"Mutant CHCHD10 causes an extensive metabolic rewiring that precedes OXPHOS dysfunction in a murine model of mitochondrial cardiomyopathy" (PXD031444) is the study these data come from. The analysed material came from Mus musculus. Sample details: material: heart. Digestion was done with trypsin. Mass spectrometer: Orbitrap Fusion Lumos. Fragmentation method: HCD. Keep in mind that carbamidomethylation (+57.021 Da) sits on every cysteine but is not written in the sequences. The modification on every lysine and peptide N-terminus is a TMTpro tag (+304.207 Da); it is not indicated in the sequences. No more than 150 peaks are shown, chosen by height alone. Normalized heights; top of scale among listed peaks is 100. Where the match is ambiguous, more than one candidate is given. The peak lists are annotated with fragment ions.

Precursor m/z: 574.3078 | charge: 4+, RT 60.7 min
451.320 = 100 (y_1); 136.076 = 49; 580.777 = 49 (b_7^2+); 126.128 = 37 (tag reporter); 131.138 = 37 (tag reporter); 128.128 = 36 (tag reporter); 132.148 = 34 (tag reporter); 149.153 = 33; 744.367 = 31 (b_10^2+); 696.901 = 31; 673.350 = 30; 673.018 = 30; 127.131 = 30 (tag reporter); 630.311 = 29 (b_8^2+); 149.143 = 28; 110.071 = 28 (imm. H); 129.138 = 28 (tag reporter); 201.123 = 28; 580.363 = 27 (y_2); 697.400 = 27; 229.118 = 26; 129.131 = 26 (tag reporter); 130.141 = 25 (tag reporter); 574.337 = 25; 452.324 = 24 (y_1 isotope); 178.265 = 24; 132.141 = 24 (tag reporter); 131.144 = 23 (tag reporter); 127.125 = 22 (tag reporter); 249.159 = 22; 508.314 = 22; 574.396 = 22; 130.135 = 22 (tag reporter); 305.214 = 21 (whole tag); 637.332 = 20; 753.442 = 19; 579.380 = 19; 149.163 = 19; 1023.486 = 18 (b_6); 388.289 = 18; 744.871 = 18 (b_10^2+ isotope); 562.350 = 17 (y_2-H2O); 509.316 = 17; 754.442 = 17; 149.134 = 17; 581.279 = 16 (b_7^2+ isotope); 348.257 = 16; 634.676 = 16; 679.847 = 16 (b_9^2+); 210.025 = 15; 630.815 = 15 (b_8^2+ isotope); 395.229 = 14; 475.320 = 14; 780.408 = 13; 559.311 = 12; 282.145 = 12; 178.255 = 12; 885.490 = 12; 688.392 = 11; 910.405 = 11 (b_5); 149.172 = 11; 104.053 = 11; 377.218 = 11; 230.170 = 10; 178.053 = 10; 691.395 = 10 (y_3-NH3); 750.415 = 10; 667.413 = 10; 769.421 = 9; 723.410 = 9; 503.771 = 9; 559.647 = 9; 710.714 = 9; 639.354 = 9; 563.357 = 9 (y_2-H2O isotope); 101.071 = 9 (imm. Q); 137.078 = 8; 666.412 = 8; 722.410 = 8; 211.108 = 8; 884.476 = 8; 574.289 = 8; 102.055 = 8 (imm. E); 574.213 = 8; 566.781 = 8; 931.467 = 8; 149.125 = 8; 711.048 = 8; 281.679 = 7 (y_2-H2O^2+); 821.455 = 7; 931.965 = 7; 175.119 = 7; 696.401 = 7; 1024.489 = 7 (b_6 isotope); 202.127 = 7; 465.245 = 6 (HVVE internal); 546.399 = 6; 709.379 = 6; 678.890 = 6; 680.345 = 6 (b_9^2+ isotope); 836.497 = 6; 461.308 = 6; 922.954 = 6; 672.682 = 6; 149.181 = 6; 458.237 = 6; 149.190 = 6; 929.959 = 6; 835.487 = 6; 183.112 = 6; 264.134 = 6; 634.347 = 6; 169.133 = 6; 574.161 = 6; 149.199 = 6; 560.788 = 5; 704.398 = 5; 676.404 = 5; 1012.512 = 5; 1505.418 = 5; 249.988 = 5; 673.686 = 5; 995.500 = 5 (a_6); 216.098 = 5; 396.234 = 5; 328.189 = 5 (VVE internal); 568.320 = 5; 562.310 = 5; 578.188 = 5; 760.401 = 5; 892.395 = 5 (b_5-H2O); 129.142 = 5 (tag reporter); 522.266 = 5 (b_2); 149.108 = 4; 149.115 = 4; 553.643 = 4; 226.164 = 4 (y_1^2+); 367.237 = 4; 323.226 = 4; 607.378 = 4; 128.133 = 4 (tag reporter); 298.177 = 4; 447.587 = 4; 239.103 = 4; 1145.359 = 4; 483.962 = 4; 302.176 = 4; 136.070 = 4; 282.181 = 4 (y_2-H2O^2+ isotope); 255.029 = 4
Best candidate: GCWDSIHVVEVQEK
P(correct): 0.98
Mods: only the fixed ones
Mass error: -0.0 ppm
Explained intensity: 42%
Cleavages seen: 9 of 13
Species: Mus musculus
Order not fixed by the main ion series: G1-C2, W3-S5, V11-Q12